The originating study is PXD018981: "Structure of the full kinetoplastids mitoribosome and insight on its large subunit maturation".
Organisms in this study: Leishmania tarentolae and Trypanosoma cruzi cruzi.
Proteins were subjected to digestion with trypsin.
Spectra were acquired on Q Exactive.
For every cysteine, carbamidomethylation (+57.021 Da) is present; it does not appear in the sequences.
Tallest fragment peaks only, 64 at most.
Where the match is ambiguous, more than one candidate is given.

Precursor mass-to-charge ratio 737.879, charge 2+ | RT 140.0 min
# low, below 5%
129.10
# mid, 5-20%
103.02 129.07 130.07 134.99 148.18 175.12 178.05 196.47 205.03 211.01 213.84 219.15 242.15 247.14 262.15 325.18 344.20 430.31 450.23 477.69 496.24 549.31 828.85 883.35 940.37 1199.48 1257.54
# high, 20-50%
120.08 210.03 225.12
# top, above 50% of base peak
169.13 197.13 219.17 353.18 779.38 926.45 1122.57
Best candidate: [-17.0265]-QLQPVFPWYASR [near certain, 99%]
Molecular formula: C72H99N17O17
Cleavages seen: 7 of 11
Order not shown by the fragments: Q1-L2, P7-A10
Assignments: 175.12 = y1; 262.15 = y2; 779.38 = y6; 926.45 = y7; 1122.57 = y9; 225.12 = b2; 353.18 = b3; 450.23 = b4; 549.31 = b5; 197.13 = a2; 325.18 = a3; 219.15 = internal VF-CO; 242.15 = internal LQ; 247.14 = internal VF; 344.20 = internal PVF; 120.08 = immonium F